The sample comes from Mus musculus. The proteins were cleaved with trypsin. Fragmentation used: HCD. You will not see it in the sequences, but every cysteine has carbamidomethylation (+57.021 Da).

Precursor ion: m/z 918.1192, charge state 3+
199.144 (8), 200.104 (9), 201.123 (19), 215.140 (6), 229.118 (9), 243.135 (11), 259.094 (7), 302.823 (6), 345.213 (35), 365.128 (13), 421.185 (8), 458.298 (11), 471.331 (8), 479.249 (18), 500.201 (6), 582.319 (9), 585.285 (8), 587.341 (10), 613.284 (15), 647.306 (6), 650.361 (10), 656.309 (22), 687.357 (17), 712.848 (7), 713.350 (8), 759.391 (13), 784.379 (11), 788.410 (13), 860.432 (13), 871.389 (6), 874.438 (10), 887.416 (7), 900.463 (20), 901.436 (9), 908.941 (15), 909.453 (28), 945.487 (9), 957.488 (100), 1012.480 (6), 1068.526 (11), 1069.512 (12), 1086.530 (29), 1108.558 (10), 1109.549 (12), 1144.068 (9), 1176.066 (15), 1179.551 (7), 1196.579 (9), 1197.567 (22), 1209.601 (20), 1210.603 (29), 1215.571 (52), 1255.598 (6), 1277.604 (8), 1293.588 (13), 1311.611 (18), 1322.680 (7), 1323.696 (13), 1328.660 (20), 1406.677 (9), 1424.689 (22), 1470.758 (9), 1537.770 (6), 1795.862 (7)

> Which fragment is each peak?
200.104,internal AQ
201.123,a2
215.140,internal IE-CO
229.118,b2
243.135,internal IE
259.094,internal EE
345.213,y3
458.298,y4
479.249,y9++
500.201,internal PTGDE
587.341,y5
613.284,internal PTGDEL
647.306,b13-H2O++
656.309,b13++
712.848,b14++
713.350,b14++ iso1
759.391,y7
860.432,y8
957.488,y9
1012.480,b9
1068.526,y10-H2O
1069.512,b10
1086.530,y10
1179.551,b11-H2O
1197.567,b11
1215.571,y11
1293.588,b13-H2O
1311.611,b13
1328.660,y12
1406.677,b14-H2O
1424.689,b14
1537.770,b15
1795.862,b17

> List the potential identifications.
EVAQQFTHAGQGGLIEEPTGDELPTK
Est. probability: 0.99

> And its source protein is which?
Hepatocyte nuclear factor 1-alpha (Hnf1a, P22361), residues 172 to 197.

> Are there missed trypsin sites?
The peptide contains none.